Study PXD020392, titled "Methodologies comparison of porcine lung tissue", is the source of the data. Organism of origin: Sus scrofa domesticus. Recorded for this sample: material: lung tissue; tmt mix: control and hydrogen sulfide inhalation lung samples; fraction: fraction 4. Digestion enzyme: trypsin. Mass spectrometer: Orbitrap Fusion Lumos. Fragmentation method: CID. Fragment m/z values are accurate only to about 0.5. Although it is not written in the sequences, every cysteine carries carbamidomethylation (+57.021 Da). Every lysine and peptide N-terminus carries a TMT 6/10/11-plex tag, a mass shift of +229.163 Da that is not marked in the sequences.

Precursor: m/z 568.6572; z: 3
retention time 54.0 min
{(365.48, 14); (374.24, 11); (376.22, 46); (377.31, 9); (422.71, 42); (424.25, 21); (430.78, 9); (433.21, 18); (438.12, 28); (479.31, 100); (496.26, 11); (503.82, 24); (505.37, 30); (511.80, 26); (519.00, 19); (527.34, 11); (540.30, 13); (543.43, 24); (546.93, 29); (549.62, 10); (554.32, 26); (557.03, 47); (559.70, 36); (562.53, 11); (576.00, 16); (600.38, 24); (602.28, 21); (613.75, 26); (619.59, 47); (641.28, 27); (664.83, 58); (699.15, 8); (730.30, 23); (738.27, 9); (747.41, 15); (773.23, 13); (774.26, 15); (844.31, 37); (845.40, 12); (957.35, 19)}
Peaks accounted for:
| m/z | ion |
|---|---|
| 376.22 | y1 |
| 505.37 | y2 |
| 619.59 | y3 |
| 747.41 | y4 |
| 374.24 | y4^2+ |
| 430.78 | y5^2+ |
| 773.23 | b5 |
| 844.31 | b6 |
| 422.71 | b6^2+ |
| 957.35 | b7 |
| 479.31 | b7^2+ |
| 543.43 | b8^2+ |
| 600.38 | b9^2+ |
| 664.83 | b10^2+ |
| 602.28 | y3-17 |
| 730.30 | y4-17 |
| 377.31 | y1 13C |
| 845.40 | b6 13C |
Putative peptide: TEALEALQNEK
Confidence: high
Formula: C68[13C]8H128N16[15N]2O25
Precursor error: -0.6 ppm
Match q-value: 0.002
Stretches of unproven order: T1-E5